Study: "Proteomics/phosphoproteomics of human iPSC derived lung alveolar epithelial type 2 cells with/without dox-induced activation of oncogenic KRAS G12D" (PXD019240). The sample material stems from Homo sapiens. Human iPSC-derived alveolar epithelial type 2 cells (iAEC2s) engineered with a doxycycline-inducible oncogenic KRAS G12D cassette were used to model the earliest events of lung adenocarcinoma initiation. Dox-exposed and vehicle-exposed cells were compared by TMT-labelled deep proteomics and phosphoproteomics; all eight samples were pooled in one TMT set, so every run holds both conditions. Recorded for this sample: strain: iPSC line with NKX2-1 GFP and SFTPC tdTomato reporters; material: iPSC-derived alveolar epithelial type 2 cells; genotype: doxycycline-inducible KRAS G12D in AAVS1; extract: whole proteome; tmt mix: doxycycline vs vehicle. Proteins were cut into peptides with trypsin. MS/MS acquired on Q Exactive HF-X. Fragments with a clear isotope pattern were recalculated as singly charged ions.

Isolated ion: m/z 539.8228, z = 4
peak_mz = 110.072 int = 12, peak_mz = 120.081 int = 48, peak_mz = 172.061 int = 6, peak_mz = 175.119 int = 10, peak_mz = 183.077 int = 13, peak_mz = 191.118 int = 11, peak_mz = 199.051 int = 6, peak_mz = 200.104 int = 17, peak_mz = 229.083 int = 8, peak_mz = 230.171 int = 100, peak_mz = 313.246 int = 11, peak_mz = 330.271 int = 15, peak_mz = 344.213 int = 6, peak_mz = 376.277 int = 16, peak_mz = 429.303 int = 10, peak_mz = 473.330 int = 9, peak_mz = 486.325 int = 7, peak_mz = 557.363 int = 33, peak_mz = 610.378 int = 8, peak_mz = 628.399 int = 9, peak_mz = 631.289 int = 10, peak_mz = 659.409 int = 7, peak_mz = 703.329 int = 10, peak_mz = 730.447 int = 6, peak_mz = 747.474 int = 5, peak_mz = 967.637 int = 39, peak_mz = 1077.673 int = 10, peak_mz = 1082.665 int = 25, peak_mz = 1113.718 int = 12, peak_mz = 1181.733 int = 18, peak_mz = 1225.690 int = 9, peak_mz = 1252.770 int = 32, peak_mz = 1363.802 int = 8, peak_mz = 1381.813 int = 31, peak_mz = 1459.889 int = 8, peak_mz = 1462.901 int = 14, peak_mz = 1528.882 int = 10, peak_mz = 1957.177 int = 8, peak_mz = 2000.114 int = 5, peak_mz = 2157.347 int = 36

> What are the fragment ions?
376.277 y(1)
610.378 y(3)
967.637 y(4)
1082.665 y(5)
1181.733 y(6)
1252.770 y(7)
1381.813 y(8)
1528.882 y(9)
1957.177 y(11)
200.104 b(2)
557.363 b(3)
628.399 b(4)
1363.802 y(8)-H2O
183.077 b(2)-NH3
429.303 int. K[+229.1629]A
486.325 int. QK[+229.1629]
120.081 immonium F
230.171 whole tag

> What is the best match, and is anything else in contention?
AQK[+229.1629]AFEAVDK[+229.1629]AYK[+229.1629]
Probability correct: 99%